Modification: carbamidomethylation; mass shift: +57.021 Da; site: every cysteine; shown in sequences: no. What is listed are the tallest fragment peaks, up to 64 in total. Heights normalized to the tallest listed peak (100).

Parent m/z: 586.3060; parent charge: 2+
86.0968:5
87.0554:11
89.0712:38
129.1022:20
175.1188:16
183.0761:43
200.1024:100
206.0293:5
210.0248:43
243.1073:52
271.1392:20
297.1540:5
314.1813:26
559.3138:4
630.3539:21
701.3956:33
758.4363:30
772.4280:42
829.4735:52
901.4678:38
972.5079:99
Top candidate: AQAEAAALEAAR
Assignment confidence: near certain
Monoisotopic mass: 1170.5993 Da
Mass error: -1.6 ppm
Intensity explained: 60%
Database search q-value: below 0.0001
Protein match: LPS-assembly lipoprotein LptE (lptE, Q88DN0)
Position in protein: 173-184
Organism: Pseudomonas putida
Stretches of unproven order: A1-Q2, L8-A11
Ion assignments: 86.0968 imm(L/I) | 175.1188 y1 | 183.0761 b2-NH3 | 200.1024 b2 | 271.1392 b3 | 559.3138 y5 | 630.3539 y6 | 701.3956 y7 | 772.4280 y8 | 901.4678 y9 | 972.5079 y10

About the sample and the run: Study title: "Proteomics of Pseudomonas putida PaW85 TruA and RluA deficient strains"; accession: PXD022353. Material from Pseudomonas putida KT2440 was analysed. Conditions of this sample: strain: PaW85 (KT2440 isogenic); material: whole cells; genotype: truA deletion; medium: M9 glucose + casamino acids; time: mid-log phase. Peptides were produced with trypsin as the protease. Instrument = LTQ Orbitrap XL.